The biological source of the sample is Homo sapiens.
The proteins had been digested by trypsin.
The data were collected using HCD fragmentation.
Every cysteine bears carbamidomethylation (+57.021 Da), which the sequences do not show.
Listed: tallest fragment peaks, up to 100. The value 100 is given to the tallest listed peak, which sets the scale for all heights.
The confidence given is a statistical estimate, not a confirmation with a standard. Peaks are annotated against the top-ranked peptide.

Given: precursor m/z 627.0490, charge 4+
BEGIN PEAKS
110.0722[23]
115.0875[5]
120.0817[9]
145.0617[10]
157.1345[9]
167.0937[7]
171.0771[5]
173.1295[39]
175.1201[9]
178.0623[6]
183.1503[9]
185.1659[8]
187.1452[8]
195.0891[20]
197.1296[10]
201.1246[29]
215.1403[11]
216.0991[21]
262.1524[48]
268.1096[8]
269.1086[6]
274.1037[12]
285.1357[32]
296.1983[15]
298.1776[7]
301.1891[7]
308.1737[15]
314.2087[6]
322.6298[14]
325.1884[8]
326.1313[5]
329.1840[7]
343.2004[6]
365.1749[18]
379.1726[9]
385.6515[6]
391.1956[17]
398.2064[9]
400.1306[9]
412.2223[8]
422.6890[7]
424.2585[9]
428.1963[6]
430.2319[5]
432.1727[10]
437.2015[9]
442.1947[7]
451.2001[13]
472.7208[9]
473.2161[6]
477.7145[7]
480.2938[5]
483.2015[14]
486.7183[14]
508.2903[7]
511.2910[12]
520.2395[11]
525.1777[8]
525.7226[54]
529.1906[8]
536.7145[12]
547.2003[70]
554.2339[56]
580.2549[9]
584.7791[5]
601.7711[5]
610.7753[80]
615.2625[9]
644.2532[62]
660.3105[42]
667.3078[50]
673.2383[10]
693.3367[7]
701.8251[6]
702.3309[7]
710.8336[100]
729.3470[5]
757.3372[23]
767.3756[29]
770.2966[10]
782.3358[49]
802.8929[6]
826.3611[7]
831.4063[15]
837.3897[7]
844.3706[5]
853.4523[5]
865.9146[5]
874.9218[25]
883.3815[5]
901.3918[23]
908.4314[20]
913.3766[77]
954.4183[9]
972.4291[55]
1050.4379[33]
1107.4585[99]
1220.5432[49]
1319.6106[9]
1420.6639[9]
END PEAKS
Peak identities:
ion	m/z
y1 +R	175.1201
y2 +S	262.1524
y3 +E	391.1956
y4 +E	520.2395
y5 +F	667.3078
y6 +D	782.3358
y7 +M	913.3766
y8 +H	1050.4379
y8++	525.7226
y9 +G	1107.4585
y9++	554.2339
y10 +I	1220.5432
y10++	610.7753
y11 +V	1319.6106
y11++	660.3105
y12 +T	1420.6639
y12++	710.8336
y13++ +I	767.3756
y14++ +A	802.8929
y15++ +G	831.4063
y16++ +S	874.9218
b2 +FH	285.1357
b3 +M[Oxidation]	432.1727
b4 +D	547.2003
b4++	274.1037
b5 +P	644.2532
b5++	322.6298
b6 +L	757.3372
b6++	379.1726
b7 +S	844.3706
b7++	422.6890
b8 +G	901.3918
b8++	451.2001
b9 +A	972.4291
b9++	486.7183
y10-H2O++	601.7711
y12-H2O++	701.8251
y16-H2O++	865.9146
b4-CH4SO	483.2015
b4-H2O	529.1906
b5-CH4SO	580.2549
b6-CH4SO	693.3367
b7-H2O	826.3611
b8-CH4SO	837.3897
b8-H2O	883.3815
b8-H2O++	442.1947
b9-CH4SO	908.4314
b9-H2O	954.4183
b9-H2O++	477.7145
b11-H2O++	584.7791
a6	729.3470
int. SG	145.0617
int. GH-CO	167.0937
int. LS-CO	173.1295
int. IT-CO	187.1452
int. GH	195.0891
int. IT-H2O	197.1296
int. LS	201.1246
int. IT	215.1403
int. SGA	216.0991
int. HM	269.1086
int. ITV-H2O	296.1983
int. PLS	298.1776
int. IGH	308.1737
int. ITV	314.2087
int. GHM	326.1313
int. LSGA	329.1840
int. GAIT	343.2004
int. HM[Oxidation]D	400.1306
Imm-H	110.0722
Imm-F	120.0817
y12-H2O++ isotope	702.3309
Shortlist: {"FHM[Oxidation]DPLSGAITVIGHMDFEESR": 0.99}
Modified residues: oxidation on M3 | Formula: C109H165N29O35S2 | Intensity explained: 88% | Bonds covered: 20 of 21 | Order taken from the database: F1-H2